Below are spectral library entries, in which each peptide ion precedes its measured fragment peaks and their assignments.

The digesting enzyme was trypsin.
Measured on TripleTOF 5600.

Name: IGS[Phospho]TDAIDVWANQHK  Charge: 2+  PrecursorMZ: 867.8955
240.137 2 b3-H3PO4
266.160 3 y2-H2O
268.095 3
284.174 7 y2
286.104 2
300.162 2
325.116 2
341.185 3 b4-H3PO4
343.125 4
357.142 3
394.222 2 y3-H2O
412.229 3 y3
414.163 6
438.200 5
451.208 2 int. ANQH
456.209 7 b5-H3PO4
481.240 2
482.228 3
499.251 6 y8²⁺
509.239 7
526.273 12 y4
527.247 23 b6-H3PO4
554.187 6 b5
580.284 2 y5-NH3
585.252 3
597.310 23 y5
612.336 4
622.319 2
637.288 3
640.329 19 b7-H3PO4
642.272 3
699.344 3 y12²⁺
733.858 10 y13-H3PO4²⁺
737.351 3
738.311 2 b7
741.337 3
755.357 6 b8-H3PO4
762.366 5 y14-H3PO4²⁺
765.376 3
766.369 4 y6-NH3
782.849 2 y13²⁺
783.390 45 y6
809.904 10
810.391 5
818.909 100 precursor-H3PO4²⁺
851.381 2
853.335 6 b8
854.426 11 b9-H3PO4
865.085 4
865.432 2 y7-NH3
882.458 24 y7
952.405 3 b9
979.472 3 y8-H2O
980.461 5 y8-NH3
997.484 57 y8
1040.502 4 b10-H3PO4
1110.570 23 y9
1111.554 6 b11-H3PO4
1181.604 19 y10
1278.623 2 y11-H2O
1296.634 10 y11
1353.648 2 b13-H3PO4
1397.686 4 y12
1716.790 3
Estimated confidence: 99%

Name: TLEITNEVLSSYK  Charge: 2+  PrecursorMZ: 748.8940
182.115 18
183.146 18
185.166 18
187.141 36 a2
193.108 18
209.089 18
215.136 36 b2
235.119 18
300.161 27
339.150 34
344.180 96 b3
345.146 45
397.207 36 y3
425.234 18
443.136 18
443.261 18
484.229 27
524.232 18
558.253 27
597.322 45 y5
633.323 36 y11-NH3²⁺
686.319 37
696.402 28 y6
731.362 27
790.422 27
825.459 36
844.374 27
894.534 27
939.485 100 y8
1040.456 18
1040.521 64 y9
1068.371 18
1082.537 18
1136.596 18 y10-NH3
1153.615 82 y10
1154.642 18
1189.487 18
1203.503 18
1206.515 18
1282.629 64 y11
1282.705 55
1283.671 18
1287.558 18
1400.574 9
1400.642 9
1400.701 9
1496.604 45
1851.834 9
1890.827 9
1997.909 10
Estimated confidence: 99%

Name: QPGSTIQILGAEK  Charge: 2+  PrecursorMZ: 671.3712
102.057 10
110.071 24
129.103 21 y1-H2O
130.092 10
136.071 14
147.116 10
175.111 10
181.094 17
208.110 17 b2-H2O
209.091 17 b2-NH3
226.120 14 b2
242.108 10
258.114 14
258.146 17 y2-H2O
325.147 10
395.226 17
404.214 45 y4
418.175 31
436.181 38
439.215 14
487.256 14
517.298 28 y5
538.287 16
549.269 17
585.312 17
624.255 14
628.313 17
630.390 34 y6
653.346 14
662.372 100 precursor-H2O²⁺
662.865 48 precursor-NH3²⁺
694.366 17
740.416 10 y7-H2O
741.414 17 y7-NH3
758.435 55 y7
807.452 24 b8-H2O
808.432 21 b8-NH3
828.428 10
830.337 14
831.314 10
871.524 31 y8
911.429 10
929.416 21
966.429 10
972.508 8
972.579 24 y9
977.556 24 b10-H2O
978.380 14
1012.512 10
1107.515 7
1116.495 8
1116.661 10
1141.361 7
1144.679 7
1149.609 7
1171.512 10
1177.653 7
1306.553 7
1626.737 3
1782.838 3
1805.370 3
1849.811 4
Estimated confidence: 99%

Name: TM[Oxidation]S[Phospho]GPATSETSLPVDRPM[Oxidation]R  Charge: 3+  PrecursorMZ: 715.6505
110.074 9
112.087 5 imm(R-NH3)
136.072 3
158.092 5 y1-NH3
159.076 3
175.118 6 y1
185.089 4 b2-CH4SO
214.051 9
224.103 7
249.087 26 b2
272.178 5
288.161 8 y4²⁺
296.133 5
314.168 8
315.175 10
328.184 6
355.203 8
375.138 6 b4-H3PO4
390.197 7
401.293 17
402.291 18
411.727 5
427.258 6
494.278 7
511.306 10 y4-CH4SO
525.221 5
545.240 8
562.273 6
575.306 10 y4
577.244 5
594.306 7 y10²⁺
657.301 5
666.837 7
702.348 11 y12²⁺
752.873 11 y13²⁺
756.393 7
788.411 10
804.909 12
805.374 6
805.442 10
856.933 6 y16-NH3²⁺
865.440 13 y16²⁺
867.937 19
868.462 12 y7-H2O
869.430 7 y7-NH3
886.446 6 y7
899.949 12 y17-H3PO4²⁺
900.440 10
909.445 5
913.945 6
931.431 4
940.395 3
940.485 4
1022.426 3
1087.493 7
1106.565 3
1339.685 9 y12-CH4SO
1440.744 9 y13-CH4SO
1665.862 11
1672.828 9 y15
1780.859 5
1896.862 13 y17
2046.964 21
2144.942 100
Estimated confidence: 98%

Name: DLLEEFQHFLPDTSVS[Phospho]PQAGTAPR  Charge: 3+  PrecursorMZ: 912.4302
201.126 4 a2
213.090 4
229.122 4 b2
257.141 4
272.177 8 y2
314.136 3 int. PDT
342.198 4 b3
343.210 10 y3
365.147 4
399.717 4
444.257 5 y4
471.239 4 b4
482.229 5
501.276 13 y5
532.253 6 y10²⁺
569.265 5
572.319 15 y6
636.825 5 b10²⁺
700.369 7 y7
723.339 5
797.426 39 y8
798.417 5
802.415 4
818.325 8
856.396 5
865.406 7
866.438 11 y9-H3PO4
877.409 5 b15-H2O²⁺
877.924 4 b15-NH3²⁺
879.758 11 precursor-H3PO4³⁺
880.105 13
894.430 17
894.915 7
903.419 4
906.754 6 precursor-NH3³⁺
946.421 4 y9-H2O
964.421 20 y9
965.510 3
965.514 9 y10-H3PO4
1012.460 5 b8
1052.523 4
1063.492 10 y10
1150.514 8 y11
1153.610 3 y12-H3PO4
1159.560 20 b9
1160.545 8
1232.592 4
1233.073 3
1244.601 4
1272.629 100 b10
1365.671 12 y14-H3PO4
1365.699 15
1463.637 12
1463.646 30 y14
1484.763 5
1559.646 4
1585.750 6 b13
1655.758 3 b14-NH3
1672.752 3
1771.830 5 b15
1840.817 8
1840.907 4 b16-H3PO4
1841.866 3
2735.268 58 precursor
Estimated confidence: 99%